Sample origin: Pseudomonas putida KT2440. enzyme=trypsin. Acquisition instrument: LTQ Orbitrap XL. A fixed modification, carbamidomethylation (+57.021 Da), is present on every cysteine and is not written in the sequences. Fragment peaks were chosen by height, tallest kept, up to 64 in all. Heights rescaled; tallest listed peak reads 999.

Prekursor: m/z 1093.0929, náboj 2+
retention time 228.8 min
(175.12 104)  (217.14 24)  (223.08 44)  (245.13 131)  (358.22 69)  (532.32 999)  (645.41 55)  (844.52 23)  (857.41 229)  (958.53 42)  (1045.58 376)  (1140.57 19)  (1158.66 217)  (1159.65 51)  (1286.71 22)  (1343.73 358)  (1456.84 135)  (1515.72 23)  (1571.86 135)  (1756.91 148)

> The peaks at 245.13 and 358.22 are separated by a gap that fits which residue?
gap=113.09; residue=leucine or isoleucine (L/I); residue mass=113.08

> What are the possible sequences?
LMLAGQDLGQISNAQIPFLR
Conf.: confident

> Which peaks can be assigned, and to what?
175.12 -> y1+ +R | 532.32 -> y4+ +PFL | 645.41 -> y5+ +I | 844.52 -> y7+ +AQ | 958.53 -> y8+ +N | 1045.58 -> y9+ +S | 1158.66 -> y10+ +I | 1286.71 -> y11+ +Q | 1343.73 -> y12+ +G | 1456.84 -> y13+ +L | 1571.86 -> y14+ +D | 1756.91 -> y16+ +GQ | 245.13 -> b2+ +LM | 358.22 -> b3+ +L | 217.14 -> a2+

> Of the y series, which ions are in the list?
y1, y4, y5, y7, y8, y9, y10, y11, y12, y13, y14 and y16.

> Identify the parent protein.
Cell division ATP-binding protein FtsE (ftsE, Q88CS0), residues 61 to 80.